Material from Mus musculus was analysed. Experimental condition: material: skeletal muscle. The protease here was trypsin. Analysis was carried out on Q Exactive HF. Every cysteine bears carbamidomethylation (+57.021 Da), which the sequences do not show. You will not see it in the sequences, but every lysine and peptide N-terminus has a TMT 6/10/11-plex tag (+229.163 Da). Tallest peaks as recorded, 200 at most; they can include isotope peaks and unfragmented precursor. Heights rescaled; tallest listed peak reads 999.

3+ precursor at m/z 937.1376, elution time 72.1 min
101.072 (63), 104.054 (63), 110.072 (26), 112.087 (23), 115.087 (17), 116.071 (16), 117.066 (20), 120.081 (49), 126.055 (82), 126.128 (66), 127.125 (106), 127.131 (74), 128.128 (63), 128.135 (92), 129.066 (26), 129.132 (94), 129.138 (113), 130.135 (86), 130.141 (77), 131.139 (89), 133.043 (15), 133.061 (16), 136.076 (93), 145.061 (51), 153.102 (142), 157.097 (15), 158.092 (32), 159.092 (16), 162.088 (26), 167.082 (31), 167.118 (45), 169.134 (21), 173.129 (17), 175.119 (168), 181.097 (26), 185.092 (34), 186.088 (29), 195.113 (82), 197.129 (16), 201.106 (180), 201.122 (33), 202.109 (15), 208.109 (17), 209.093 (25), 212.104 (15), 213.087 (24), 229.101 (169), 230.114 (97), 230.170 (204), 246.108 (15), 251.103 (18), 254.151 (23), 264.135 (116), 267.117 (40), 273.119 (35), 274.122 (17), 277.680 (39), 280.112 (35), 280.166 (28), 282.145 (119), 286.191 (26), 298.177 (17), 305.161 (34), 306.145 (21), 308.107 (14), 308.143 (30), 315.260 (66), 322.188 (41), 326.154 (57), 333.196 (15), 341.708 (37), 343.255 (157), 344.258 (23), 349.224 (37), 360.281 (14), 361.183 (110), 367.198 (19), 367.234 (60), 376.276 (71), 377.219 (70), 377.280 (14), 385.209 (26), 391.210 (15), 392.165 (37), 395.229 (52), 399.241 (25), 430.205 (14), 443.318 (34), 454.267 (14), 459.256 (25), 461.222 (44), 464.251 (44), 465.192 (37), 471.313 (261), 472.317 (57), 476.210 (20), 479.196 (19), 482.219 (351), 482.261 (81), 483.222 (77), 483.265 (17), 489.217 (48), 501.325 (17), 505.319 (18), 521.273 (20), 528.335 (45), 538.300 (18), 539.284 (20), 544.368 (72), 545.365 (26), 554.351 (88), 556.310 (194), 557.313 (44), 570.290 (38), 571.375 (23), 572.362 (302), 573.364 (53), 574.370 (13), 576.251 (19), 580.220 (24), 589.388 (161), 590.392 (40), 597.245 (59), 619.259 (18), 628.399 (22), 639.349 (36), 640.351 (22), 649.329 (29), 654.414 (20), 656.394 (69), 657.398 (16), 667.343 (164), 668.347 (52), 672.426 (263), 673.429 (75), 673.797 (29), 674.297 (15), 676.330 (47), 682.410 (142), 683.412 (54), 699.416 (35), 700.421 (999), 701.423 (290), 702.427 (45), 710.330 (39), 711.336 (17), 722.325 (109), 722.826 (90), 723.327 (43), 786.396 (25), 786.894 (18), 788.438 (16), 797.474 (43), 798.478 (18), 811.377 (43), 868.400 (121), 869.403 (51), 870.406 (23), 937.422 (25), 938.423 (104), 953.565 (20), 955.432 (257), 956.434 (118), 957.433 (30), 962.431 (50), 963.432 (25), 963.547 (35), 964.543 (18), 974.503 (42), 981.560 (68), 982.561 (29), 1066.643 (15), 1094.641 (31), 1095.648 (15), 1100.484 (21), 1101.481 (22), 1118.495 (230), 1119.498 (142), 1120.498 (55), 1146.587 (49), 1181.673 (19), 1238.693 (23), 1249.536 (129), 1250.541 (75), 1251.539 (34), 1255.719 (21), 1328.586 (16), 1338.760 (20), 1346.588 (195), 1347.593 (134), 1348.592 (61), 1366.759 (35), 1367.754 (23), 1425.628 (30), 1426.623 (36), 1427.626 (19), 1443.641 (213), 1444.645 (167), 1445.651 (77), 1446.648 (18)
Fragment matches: 175.119 (y(1)), 322.188 (y(2)), 482.219 (y(3)), 597.245 (y(4)), 710.330 (y(5)), 811.377 (y(6)), 868.400 (y(7)), 955.432 (y(8)), 1118.495 (y(9)), 1249.536 (y(10)), 1346.588 (y(11)), 673.797 (y(11) 2+), 1443.641 (y(12)), 722.325 (y(12) 2+), 343.255 (b(1)), 471.313 (b(2)), 572.362 (b(3)), 700.421 (b(4)), 797.474 (b(5)), 981.560 (b(7)), 1094.641 (b(8)), 1181.673 (b(9)), 1238.693 (b(10)), 1366.759 (b(11)), 158.092 (y(1)-NH3), 305.161 (y(2)-NH3), 465.192 (y(3)-NH3), 580.220 (y(4)-NH3), 1100.484 (y(9)-H2O), 1328.586 (y(11)-H2O), 1425.628 (y(12)-H2O), 1426.623 (y(12)-NH3), 554.351 (b(3)-H2O), 682.410 (b(4)-H2O), 963.547 (b(7)-H2O), 315.260 (a(1)), 443.318 (a(2)), 544.368 (a(3)), 672.426 (a(4)), 953.565 (a(7)), 1066.643 (a(8)), 1338.760 (a(11)), 117.066 (SG-CO internal), 145.061 (SG internal), 157.097 (PS-CO internal), 167.082 (PS-H2O internal), 167.118 (PP-CO internal), 173.129 (SL-CO internal), 185.092 (PS internal), 186.088 (GQ internal), 195.113 (PP internal), 201.106 (PM-CO internal), 201.122 (SL internal), 212.104 (QT-H2O internal), 229.101 (PM internal), 230.114 (QT internal), 246.108 (SGT internal), 251.103 (YS internal), 264.135 (PPS-H2O internal), 273.119 (SGQ internal), 280.112 (CF-CO internal), 280.166 (PSL-H2O internal), 282.145 (PPS internal), 298.177 (PSL internal), 308.107 (CF internal), 326.154 (PPM internal), 385.209 (PSLS internal), 392.165 (PMY internal), 395.229 (PPSL internal), 479.196 (PMYS internal), 482.261 (PPSLS internal), 489.217 (PPMY internal), 539.284 (PPSLSG internal), 570.290 (PSLSGQ internal), 576.251 (PPMYS internal), 101.072 (imm(Q)), 104.054 (imm(M)), 112.087 (imm(R-NH3)), 120.081 (imm(F)), 133.043 (imm(C(cam))), 136.076 (imm(Y)), 230.170 (intact tag), 126.128 (tag reporter), 127.125 (tag reporter), 127.131 (tag reporter), 128.128 (tag reporter), 128.135 (tag reporter), 129.132 (tag reporter), 129.138 (tag reporter), 130.135 (tag reporter), 130.141 (tag reporter), 131.139 (tag reporter), 202.109 (PM-CO internal iso1), 344.258 (b(1) iso1), 472.317 (b(2) iso1), 483.222 (y(3) iso1), 483.265 (PPSLS internal iso1), 573.364 (b(3) iso1), 574.370 (b(3) iso2), 673.429 (a(4) iso1), 674.297 (y(11) 2+ iso1), 683.412 (b(4)-H2O iso1), 701.423 (b(4) iso1), 702.427 (b(4) iso2), 711.336 (y(5) iso1), 722.826 (y(12) 2+ iso1), 723.327 (y(12) 2+ iso2), 798.478 (b(5) iso1), 869.403 (y(7) iso1), 870.406 (y(7) iso2), 956.434 (y(8) iso1), 957.433 (y(8) iso2), 964.543 (b(7)-H2O iso1), 982.561 (b(7) iso1), 1095.648 (b(8) iso1), 1101.481 (y(9)-H2O iso1), 1119.498 (y(9) iso1), 1120.498 (y(9) iso2), 1250.541 (y(10) iso1), 1251.539 (y(10) iso2), 1347.593 (y(11) iso1), 1348.592 (y(11) iso2), 1367.754 (b(11) iso1), 1427.626 (y(12)-NH3 iso1), 1444.645 (y(12) iso1), 1445.651 (y(12) iso2), 1446.648 (y(12) iso3)
Leading candidate: LQTQPPSLSGQPPMYSGTLDCFR (firm, 99%)
Calculated mass: 2808.3778 Da | Precursor mass error: +4.7 ppm | Bonds covered: 21 of 22 | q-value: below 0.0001 | Protein match: Mitochondrial carnitine/acylcarnitine carrier protein (Slc25a20, Q9Z2Z6) | Location: 38-60 | Species: Mus musculus | Neutral mass: 2808.391 Da